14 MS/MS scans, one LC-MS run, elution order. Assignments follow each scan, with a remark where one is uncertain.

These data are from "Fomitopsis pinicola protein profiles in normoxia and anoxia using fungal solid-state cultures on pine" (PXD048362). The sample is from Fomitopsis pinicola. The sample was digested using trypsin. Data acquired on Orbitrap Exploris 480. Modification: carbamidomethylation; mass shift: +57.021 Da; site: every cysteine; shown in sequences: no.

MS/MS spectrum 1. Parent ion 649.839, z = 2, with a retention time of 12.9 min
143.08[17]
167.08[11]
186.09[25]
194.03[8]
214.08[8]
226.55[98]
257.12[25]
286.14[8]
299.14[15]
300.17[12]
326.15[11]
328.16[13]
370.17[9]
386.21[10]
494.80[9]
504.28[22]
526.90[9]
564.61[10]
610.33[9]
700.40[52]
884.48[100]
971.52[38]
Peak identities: y4 504.28; y6 +PV 700.40; y8 +PS 884.48; y9 +S 971.52; b2 +AA 143.08; b3 +N 257.12; b4 +A 328.16; y3-NH3 386.21; a4 300.17; AN internal 186.09; NASP internal 370.17
Match: AANASPSPVTQQK, near certain
Modifications: none | Theoretical neutral mass: 1297.6626 Da | Share of listed intensity explained: 62%

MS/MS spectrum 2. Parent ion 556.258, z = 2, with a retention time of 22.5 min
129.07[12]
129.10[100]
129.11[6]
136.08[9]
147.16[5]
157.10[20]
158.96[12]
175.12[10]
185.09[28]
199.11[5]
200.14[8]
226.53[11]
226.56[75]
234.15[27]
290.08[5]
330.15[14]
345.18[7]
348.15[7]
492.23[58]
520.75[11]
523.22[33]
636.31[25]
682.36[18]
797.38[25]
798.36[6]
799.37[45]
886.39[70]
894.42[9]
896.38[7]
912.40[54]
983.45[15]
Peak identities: y2 +SK 234.15; y4 +CE 523.22; y5 +I 636.31; y6 +Y 799.37; y7 +S 886.39; y8 +P 983.45; y8^2 492.23; b2 +GA 129.07; y1-H2O 129.10; y3-H2O 345.18; PS-CO internal 157.10; PS internal 185.09; CE internal 290.08; PSY-H2O internal 330.15; PSY internal 348.15; imm(Y) 136.08
Match: GAPSYICESK, near certain
Modifications: only the fixed ones | Theoretical neutral mass: 1110.5016 Da | Share of listed intensity explained: 65%

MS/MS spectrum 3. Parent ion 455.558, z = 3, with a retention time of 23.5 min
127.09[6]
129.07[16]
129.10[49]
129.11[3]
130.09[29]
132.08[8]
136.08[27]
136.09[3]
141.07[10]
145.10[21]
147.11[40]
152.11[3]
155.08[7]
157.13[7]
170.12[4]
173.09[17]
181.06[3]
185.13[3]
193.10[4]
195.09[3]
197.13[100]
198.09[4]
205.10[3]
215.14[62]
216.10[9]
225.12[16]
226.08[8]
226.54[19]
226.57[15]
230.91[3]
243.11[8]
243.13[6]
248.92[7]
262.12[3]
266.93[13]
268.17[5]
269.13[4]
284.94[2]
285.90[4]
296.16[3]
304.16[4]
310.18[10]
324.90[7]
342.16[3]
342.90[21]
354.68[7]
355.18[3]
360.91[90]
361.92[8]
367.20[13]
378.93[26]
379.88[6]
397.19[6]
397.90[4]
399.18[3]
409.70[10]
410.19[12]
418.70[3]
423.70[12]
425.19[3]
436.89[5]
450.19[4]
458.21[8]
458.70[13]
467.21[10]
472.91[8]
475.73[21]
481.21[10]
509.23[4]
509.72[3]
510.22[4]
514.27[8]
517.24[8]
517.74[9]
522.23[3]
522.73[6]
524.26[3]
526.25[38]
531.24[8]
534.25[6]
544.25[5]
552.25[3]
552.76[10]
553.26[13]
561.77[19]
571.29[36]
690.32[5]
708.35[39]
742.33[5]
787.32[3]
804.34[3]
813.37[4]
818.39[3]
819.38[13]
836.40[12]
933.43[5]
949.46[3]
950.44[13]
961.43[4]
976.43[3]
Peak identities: y1 +K 147.11; y2 +Y 310.18; y3 +G 367.20; y4 +F 514.27; y5 +G 571.29; y6 +H 708.35; y6^2 354.68; y7 +Q 836.40; y7^2 418.70; y8 +N 950.44; y8^2 475.73; y9^2 +T 526.25; y10^2 +A 561.77; b2 +EL 243.13; y1-H2O 129.10; y1-NH3 130.09; y7-NH3 819.38; y7-NH3^2 410.19; y8-NH3 933.43; y8-NH3^2 467.21; y9-H2O^2 517.24; y9-NH3^2 517.74; y10-H2O^2 552.76; y10-NH3^2 553.26; b2-H2O 225.12; b3-H2O 296.16; a2 215.14; AT-CO internal 145.10; AT-H2O internal 155.08; LA-CO internal 157.13; AT internal 173.09; LA internal 185.13; HG internal 195.09; TN-H2O internal 198.09; GF internal 205.10; TN internal 216.10; NQ internal 243.11; GFG internal 262.12; HGF internal 342.16; HGFG internal 399.18; TNQH internal 481.21; imm(Y) 136.08
Match: ELATNQHGFGYK, near certain
Modifications: none | Theoretical neutral mass: 1363.6521 Da | Share of listed intensity explained: 53%

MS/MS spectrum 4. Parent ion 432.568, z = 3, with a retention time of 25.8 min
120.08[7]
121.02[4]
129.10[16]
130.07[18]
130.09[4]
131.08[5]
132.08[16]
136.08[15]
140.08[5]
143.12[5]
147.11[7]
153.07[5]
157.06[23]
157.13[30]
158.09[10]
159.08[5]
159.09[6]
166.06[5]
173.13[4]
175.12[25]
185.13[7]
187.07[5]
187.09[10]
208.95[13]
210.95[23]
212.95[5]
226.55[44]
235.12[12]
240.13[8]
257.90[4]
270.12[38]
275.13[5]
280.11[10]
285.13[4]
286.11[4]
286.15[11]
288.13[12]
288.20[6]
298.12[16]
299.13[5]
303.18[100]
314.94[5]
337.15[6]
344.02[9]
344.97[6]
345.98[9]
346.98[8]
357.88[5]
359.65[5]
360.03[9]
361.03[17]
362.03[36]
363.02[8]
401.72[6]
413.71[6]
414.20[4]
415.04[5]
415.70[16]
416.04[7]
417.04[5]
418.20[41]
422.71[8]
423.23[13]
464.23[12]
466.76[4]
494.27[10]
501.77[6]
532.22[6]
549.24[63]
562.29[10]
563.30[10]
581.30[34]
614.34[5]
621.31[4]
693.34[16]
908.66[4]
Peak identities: y1 +R 175.12; y5 562.29; y6 +M 693.34; y7^2 +H 415.70; y8^2 +P 464.23; b2 +AL 185.13; y1-NH3 158.09; a2 157.13
Match: ALLAPHMAQTSR, very likely
Modifications: none | Theoretical neutral mass: 1294.6816 Da | Share of listed intensity explained: 13%

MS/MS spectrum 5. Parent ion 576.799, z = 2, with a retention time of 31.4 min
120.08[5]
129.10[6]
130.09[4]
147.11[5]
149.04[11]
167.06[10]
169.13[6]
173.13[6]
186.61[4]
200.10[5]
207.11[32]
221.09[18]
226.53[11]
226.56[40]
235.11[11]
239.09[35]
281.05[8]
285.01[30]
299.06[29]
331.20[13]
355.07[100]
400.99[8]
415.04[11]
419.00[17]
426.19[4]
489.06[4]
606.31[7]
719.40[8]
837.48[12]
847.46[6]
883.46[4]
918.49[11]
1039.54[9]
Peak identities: y1 +K 147.11; y5 606.31; y6 +L 719.40; y7 +Q 847.46; y8 +A 918.49; b2 +SF 235.11; y1-H2O 129.10; y1-NH3 130.09; a2 207.11; imm(F) 120.08
Match: SFAQLTTQEK, near certain
Modifications: none | Theoretical neutral mass: 1151.5823 Da | Share of listed intensity explained: 19%

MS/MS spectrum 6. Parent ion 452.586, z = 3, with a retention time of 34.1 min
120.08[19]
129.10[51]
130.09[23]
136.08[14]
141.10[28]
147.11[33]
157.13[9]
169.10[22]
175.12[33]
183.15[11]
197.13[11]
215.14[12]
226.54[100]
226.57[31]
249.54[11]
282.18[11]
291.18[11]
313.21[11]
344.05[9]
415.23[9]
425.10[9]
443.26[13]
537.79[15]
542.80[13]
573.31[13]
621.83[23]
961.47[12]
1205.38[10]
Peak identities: y1 +K 147.11; y8 961.47; y9^2 +L 537.79; y10^2 +A 573.31; y11^2 +P 621.83; b3 +LPA 282.18; y1-H2O 129.10; y1-NH3 130.09; a2 183.15
Match: LPALEDKDEVVK, very likely
Modifications: none | Theoretical neutral mass: 1354.7344 Da | Share of listed intensity explained: 34%

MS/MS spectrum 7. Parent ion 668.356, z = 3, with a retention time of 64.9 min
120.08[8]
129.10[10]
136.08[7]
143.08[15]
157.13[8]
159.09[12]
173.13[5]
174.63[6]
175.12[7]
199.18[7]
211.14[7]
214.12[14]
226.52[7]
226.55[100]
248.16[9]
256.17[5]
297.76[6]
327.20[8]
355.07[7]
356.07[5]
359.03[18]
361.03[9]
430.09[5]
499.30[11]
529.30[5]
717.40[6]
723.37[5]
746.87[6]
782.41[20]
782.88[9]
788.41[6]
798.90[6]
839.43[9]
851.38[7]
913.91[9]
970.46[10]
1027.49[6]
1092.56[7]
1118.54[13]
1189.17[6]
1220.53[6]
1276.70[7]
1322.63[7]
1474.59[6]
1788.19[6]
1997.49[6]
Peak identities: y2 +TK 248.16; y10 1118.54; y12 +GF 1322.63; y14^2 +GL 746.87; b2 +AA 143.08; b3 +A 214.12; b4 +L 327.20; y1-H2O 129.10; AAL internal 256.17; imm(F) 120.08
Match: AAALLAGLGFSEADQSRPTK, very likely
Modifications: none | Theoretical neutral mass: 2002.0484 Da | Share of listed intensity explained: 20%

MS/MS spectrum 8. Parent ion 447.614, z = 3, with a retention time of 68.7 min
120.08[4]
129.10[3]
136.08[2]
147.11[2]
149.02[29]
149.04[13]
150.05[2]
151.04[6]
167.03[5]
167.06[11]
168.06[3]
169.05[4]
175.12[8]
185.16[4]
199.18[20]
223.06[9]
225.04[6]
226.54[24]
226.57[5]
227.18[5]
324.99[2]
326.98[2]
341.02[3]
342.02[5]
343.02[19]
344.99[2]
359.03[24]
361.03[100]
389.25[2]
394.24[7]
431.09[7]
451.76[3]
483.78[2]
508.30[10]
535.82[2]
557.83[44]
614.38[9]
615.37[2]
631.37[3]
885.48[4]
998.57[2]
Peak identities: y1 +R 175.12; y3 +TL 389.25; y5 +LE 631.37; y6^2 +R 394.24; y7^2 +D 451.76; y8^2 +L 508.30; y9^2 +V 557.83; y10^2 +I 614.38; b2 +LI 227.18; y7-NH3 885.48; y8-NH3 998.57; a2 199.18
Match: LIVLDRLETLR, near certain
Modifications: none | Theoretical neutral mass: 1339.8187 Da | Share of listed intensity explained: 28%

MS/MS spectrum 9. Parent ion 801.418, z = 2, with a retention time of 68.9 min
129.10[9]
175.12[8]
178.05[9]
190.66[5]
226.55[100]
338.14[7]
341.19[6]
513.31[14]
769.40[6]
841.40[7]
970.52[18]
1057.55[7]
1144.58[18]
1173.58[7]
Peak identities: y1 +R 175.12; y9 970.52; y10 +S 1057.55; y11 +S 1144.58; b4-H2O 341.19
Match: SASLVSSPGGADWIVR, very likely
Modifications: none | Theoretical neutral mass: 1600.8209 Da | Share of listed intensity explained: 26%

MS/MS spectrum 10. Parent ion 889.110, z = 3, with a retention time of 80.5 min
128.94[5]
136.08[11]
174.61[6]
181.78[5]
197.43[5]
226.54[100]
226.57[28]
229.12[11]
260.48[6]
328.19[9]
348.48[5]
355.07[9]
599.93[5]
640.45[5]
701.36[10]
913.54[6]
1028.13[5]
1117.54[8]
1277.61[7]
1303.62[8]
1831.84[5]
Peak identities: y6 701.36; y10 1117.54; y12 +GE 1303.62; b2 +ID 229.12; b3 +V 328.19
Match: IDVVFNNAAFGTLGEVESTPDDKAR, toss-up

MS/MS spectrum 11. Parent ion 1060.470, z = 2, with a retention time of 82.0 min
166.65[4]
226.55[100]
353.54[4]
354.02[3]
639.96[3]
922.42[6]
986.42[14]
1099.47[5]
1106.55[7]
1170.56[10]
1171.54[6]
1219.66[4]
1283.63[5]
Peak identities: y8 986.42; y10 +AI 1170.56; y11 +I 1283.63; y10-CH4SO 1106.55
Match: GFCDDELIAITNENSM(ox)FK, toss-up

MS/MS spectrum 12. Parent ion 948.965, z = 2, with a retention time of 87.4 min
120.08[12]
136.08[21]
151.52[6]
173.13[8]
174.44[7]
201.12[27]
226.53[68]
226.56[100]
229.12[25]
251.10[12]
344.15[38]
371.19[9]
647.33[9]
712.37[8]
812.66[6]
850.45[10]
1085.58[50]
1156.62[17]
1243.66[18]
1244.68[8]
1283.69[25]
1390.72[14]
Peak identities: y7 647.33; y11 1085.58; y12 +A 1156.62; y13 +S 1243.66; y14 +F 1390.72; b2 +DI 229.12; b3 +D 344.15; a2 201.12; imm(F) 120.08; imm(Y) 136.08
Match: DIDYFSAPVELGTDGVAK, very likely
Modifications: none | Theoretical neutral mass: 1895.9153 Da | Share of listed intensity explained: 46%

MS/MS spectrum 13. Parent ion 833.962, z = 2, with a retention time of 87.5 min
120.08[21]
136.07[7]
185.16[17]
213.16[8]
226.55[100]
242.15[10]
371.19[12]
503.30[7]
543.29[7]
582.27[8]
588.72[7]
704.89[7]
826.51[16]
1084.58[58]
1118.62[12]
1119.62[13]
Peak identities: y4 503.30; y10 1084.58; b2 +LV 213.16; a2 185.16; AGL internal 242.15; EAGL internal 371.19
Match: LVEAGLPGQLADLGWK, toss-up

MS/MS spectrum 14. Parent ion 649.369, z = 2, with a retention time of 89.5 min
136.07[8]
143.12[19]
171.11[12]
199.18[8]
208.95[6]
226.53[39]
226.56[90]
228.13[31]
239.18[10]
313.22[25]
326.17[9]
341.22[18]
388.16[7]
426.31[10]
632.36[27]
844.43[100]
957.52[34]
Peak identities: y5 632.36; y7 +PD 844.43; y8 +L 957.52; b2 +GL 171.11; b3 +G 228.13; b4 +L 341.22; a2 143.12; a4 313.22
Match: GLGLLPDLIACR, very likely
Modifications: only the fixed ones | Theoretical neutral mass: 1296.7224 Da | Share of listed intensity explained: 59%